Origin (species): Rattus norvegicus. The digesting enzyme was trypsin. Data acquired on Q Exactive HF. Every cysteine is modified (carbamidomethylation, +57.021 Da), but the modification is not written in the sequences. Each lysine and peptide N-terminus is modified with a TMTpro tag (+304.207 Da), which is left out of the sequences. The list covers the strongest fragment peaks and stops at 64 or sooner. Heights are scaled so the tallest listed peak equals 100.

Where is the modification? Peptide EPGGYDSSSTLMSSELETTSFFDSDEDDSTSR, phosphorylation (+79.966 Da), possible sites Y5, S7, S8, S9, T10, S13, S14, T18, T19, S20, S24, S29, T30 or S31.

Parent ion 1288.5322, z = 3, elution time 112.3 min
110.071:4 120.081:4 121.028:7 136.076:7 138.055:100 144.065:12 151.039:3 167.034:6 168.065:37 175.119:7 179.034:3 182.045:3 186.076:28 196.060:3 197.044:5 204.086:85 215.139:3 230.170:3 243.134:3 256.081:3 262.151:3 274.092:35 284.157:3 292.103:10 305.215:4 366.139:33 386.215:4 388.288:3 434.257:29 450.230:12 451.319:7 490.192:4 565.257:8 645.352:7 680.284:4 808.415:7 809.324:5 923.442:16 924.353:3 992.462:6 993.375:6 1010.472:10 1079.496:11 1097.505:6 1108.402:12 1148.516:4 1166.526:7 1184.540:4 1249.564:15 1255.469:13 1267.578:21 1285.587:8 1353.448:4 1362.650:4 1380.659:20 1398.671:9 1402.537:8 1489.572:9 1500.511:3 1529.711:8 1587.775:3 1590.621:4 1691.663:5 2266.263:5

EPGGYDSSSTLMSSELETTSFFDS[Phospho]DEDDSTSR, modified at S24. Supporting ion data: y11 at 1353.448 and y12 at 1500.511. Fit: S24, not S20. Judged by y11 at 1353.448 and y12 at 1500.511, the fit is to S24 and not to T19. y4 at 450.230, y5 at 565.257 and y7 at 809.324 can be explained by S24 but not by S29.

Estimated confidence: near certain
Assignments: [(434.257, "b1"), (1267.578, "b10-H2O"), (1380.659, "b11-H2O"), (923.442, "b6"), (1255.469, "y11-H3PO4"), (1108.402, "y10-H3PO4"), (450.230, "y4"), (1079.496, "b8-H2O"), (1010.472, "b7"), (1489.572, "y13-H3PO4"), (1398.671, "b11"), (1285.587, "b10"), (1402.537, "y12-H3PO4"), (565.257, "y5"), (1529.711, "b12"), (808.415, "b5"), (175.119, "y1"), (136.076, "imm. Y"), (645.352, "b4"), (1166.526, "b9-H2O"), (992.462, "b7-H2O"), (1097.505, "b8"), (993.375, "y9-H3PO4"), (1691.663, "y15-H3PO4"), (809.324, "y7"), (120.081, "imm. F"), (680.284, "y6"), (1353.448, "y11"), (490.192, "int(PGGYD)"), (1590.621, "y14-H3PO4"), (1184.540, "b9"), (305.215, "cleaved tag"), (924.353, "y8"), (262.151, "y2"), (1500.511, "y12")]